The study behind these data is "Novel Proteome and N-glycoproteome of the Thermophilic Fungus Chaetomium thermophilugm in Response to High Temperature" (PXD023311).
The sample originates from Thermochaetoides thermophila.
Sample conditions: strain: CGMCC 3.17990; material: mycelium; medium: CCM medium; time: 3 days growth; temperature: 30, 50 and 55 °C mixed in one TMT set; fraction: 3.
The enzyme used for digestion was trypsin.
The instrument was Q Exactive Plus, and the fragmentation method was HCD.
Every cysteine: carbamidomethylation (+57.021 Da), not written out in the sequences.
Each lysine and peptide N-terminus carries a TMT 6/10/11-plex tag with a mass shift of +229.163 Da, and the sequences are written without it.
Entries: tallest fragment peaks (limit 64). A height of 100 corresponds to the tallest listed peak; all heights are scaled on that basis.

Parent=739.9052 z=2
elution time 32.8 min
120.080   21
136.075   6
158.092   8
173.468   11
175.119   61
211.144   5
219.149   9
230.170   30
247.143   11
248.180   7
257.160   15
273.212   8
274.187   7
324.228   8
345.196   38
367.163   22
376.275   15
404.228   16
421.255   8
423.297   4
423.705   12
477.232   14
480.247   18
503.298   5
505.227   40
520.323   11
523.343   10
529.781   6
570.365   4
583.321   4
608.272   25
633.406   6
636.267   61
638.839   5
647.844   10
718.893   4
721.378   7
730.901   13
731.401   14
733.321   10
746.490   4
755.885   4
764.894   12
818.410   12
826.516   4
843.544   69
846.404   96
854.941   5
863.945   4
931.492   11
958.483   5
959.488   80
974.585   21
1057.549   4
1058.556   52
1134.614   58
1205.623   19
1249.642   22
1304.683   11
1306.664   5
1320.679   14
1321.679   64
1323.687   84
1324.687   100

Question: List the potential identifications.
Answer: DCMPLIVFVR (prob. 0.99)

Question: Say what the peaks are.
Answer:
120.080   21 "Imm-F"
136.075   6 "unassigned"
158.092   8 "y1-NH3"
173.468   11 "unassigned"
175.119   61 "y1"
211.144   5 "int. PL"
219.149   9 "int. VF-CO"
230.170   30 "intact tag"
247.143   11 "int. VF"
248.180   7 "unassigned"
257.160   15 "y2-NH3"
273.212   8 "unassigned"
274.187   7 "y2"
324.228   8 "int. PLI"
345.196   38 "b1"
367.163   22 "unassigned"
376.275   15 "unassigned"
404.228   16 "y3-NH3"
421.255   8 "y3"
423.297   4 "int. PLIV"
423.705   12 "unassigned"
477.232   14 "a2"
480.247   18 "unassigned"
503.298   5 "y4-NH3"
505.227   40 "b2"
520.323   11 "y4"
523.343   10 "unassigned"
529.781   6 "unassigned"
570.365   4 "int. PLIVF"
583.321   4 "unassigned"
608.272   25 "a3"
633.406   6 "y5"
636.267   61 "b3"
638.839   5 "unassigned"
647.844   10 "unassigned"
718.893   4 "unassigned"
721.378   7 "unassigned"
730.901   13 "prec-H2O²⁺"
731.401   14 "prec-H2O²⁺ 13C"
733.321   10 "b4"
746.490   4 "y6"
755.885   4 "unassigned"
764.894   12 "unassigned"
818.410   12 "a5"
826.516   4 "y7-NH3"
843.544   69 "y7"
846.404   96 "b5"
854.941   5 "unassigned"
863.945   4 "unassigned"
931.492   11 "a6"
958.483   5 "unassigned"
959.488   80 "b6"
974.585   21 "y8"
1057.549   4 "unassigned"
1058.556   52 "b7"
1134.614   58 "y9"
1205.623   19 "b8"
1249.642   22 "unassigned"
1304.683   11 "b9"
1306.664   5 "unassigned"
1320.679   14 "unassigned"
1321.679   64 "unassigned"
1323.687   84 "unassigned"
1324.687   100 "unassigned"

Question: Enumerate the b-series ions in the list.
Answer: b1, b2, b3, b4, b5, b6, b7, b8 and b9.

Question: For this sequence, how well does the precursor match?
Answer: A theoretical m/z of 739.9067 puts the error at -2.0 ppm.

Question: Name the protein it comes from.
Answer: 40S ribosomal protein S4 (CTHT_0012920, G0S1A6, Chaetomium thermophilum), residues 40 to 49.

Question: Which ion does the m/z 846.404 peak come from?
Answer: You are looking at b5 at m/z 846.404, which corresponds to the first 5 residues (DCMPL), charge 1+.